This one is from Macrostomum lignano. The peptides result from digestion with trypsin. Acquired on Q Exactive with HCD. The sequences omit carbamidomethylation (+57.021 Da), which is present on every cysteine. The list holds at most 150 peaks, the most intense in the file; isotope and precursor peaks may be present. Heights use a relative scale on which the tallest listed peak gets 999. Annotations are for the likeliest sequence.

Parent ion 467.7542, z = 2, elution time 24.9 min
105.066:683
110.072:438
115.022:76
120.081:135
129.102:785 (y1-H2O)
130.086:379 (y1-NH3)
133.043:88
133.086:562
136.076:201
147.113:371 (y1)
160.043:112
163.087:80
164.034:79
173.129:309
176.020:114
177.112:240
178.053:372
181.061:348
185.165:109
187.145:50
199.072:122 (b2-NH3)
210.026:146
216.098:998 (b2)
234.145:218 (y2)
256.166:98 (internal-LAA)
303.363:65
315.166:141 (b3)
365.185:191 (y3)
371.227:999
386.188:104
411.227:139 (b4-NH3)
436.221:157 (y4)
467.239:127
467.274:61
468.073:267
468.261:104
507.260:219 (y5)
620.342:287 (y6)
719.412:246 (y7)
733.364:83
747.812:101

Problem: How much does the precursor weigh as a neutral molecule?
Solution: A neutral mass of 933.494 Da follows from (m/z − 1.00728) × 2.

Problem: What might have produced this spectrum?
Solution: {"SQVLAAMSK": "99%"}